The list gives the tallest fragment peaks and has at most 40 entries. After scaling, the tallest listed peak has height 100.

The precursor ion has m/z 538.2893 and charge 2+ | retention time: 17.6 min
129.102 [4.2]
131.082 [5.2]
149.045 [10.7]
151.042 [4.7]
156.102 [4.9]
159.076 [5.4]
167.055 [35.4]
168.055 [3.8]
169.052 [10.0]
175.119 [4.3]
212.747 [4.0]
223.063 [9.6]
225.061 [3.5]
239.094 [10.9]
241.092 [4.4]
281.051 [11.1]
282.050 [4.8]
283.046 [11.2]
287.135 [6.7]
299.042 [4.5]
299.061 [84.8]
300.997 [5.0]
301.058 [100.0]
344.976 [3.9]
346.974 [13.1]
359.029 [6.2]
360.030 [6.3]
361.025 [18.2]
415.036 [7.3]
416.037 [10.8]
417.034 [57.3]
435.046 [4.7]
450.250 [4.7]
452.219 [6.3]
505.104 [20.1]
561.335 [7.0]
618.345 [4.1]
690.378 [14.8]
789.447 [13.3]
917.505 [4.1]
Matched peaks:
a2	131.082
b2	159.076
y1	175.119
b3	287.135
y7-H2O 2+	450.250
y4	561.335
y5	690.378
y6	789.447
y7	917.505
Peptide candidates:
1. SAQVESVK(lac)R (confidence 40%)
Measured neutral mass: 1074.564 Da

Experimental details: Species sampled: Frankliniella sp. BIOUG14947-G11. Sample details: material: whole insect; extract: anti-lactyllysine immunoaffinity enrichment. Proteolytic enzyme: trypsin. Fragmentation was carried out by HCD, with Q Exactive HF as the instrument.